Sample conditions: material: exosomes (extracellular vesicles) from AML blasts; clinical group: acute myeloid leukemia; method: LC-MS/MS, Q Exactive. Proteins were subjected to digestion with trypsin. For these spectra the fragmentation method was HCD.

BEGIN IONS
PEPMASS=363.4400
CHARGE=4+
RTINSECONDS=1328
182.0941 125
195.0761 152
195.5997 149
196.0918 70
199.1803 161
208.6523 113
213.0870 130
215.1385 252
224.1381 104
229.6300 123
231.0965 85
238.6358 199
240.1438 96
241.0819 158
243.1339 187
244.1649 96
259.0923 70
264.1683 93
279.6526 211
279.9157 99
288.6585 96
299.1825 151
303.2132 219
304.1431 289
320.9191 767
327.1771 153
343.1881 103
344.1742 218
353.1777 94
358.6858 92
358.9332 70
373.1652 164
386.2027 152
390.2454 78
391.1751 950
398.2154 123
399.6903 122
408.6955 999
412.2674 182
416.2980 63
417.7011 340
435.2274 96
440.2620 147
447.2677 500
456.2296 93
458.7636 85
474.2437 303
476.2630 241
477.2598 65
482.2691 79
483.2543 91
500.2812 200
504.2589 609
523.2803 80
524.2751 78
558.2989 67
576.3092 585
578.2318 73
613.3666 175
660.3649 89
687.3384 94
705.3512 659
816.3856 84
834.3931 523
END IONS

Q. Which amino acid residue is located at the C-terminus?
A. Arginine, R.

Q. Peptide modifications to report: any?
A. Yes - oxidation on M2.

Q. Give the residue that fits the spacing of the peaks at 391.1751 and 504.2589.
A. Here the gap is 113.0838, a match for leucine or isoleucine (L/I) with its residue mass of 113.0841.

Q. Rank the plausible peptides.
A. RM[Oxidation]SLIEEEGSKR
Match probability: 99%
Could also be: none

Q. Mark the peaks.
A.
- 303.21: y2
- 390.25: y3
- 447.27: y4
- 224.14: y4++
- 576.31: y5
- 288.66: y5++
- 705.35: y6
- 353.18: y6++
- 834.39: y7
- 417.70: y7++
- 474.24: y8++
- 304.14: b2
- 391.18: b3
- 196.09: b3++
- 504.26: b4
- 558.30: y5-H2O
- 279.65: y5-H2O++
- 687.34: y6-H2O
- 344.17: y6-H2O++
- 816.39: y7-H2O
- 408.70: y7-H2O++
- 240.14: b2-CH4SO
- 327.18: b3-CH4SO
- 373.17: b3-H2O
- 440.26: b4-CH4SO
- 476.26: a4
- 358.93: parent-H2O++++
- 215.14: int. IE-CO
- 231.10: int. EE-CO
- 241.08: int. EE-H2O
- 243.13: int. IE
- 259.09: int. EE

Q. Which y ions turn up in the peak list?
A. y2, y3, y4, y5, y6, y7 and y8.

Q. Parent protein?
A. Glycogen phosphorylase, liver form (PYGL, P06737), residues 428 to 439.

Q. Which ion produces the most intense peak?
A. Identity of m/z 408.6955: y7-H2O++ - the last 7 residues (EEEGSKR), charge 2+ after loss of water.

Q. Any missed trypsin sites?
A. 2 in total, after R1 and K11.